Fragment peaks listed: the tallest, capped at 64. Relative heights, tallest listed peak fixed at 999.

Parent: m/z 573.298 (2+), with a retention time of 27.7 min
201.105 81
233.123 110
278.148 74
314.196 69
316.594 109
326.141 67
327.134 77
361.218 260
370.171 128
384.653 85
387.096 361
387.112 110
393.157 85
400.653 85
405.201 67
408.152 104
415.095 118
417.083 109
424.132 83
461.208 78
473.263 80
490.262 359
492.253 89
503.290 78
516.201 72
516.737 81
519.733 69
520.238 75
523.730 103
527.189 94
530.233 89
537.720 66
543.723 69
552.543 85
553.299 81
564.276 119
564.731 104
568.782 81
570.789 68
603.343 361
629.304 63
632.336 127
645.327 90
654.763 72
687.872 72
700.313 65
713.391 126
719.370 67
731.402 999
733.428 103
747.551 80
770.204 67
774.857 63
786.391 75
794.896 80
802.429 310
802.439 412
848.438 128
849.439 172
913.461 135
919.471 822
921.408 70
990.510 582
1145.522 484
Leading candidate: SGAQAQLEVSR
Conf.: 99%
Mods: none; Monoisotopic mass: 1144.5836 Da; Intensity explained: 27%; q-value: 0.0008; From protein: Type I secretion outer membrane protein rsaFb (rsaFb, A0A0H3C7S5); Protein positions: 202-212; Protein's organism: Caulobacter vibrioides; Neutral mass: 1144.581 Da
Matched peaks: y6 (731.402), y7 (802.439), y5 (603.343), y4 (490.262), y3 (361.218), y6-H2O (713.391), b4-H2O (326.141)

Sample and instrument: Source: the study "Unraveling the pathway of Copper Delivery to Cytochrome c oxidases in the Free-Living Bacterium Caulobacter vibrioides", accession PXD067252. The sample was obtained from Caulobacter vibrioides NA1000. Digest: trypsin. The instrument was timsTOF Pro.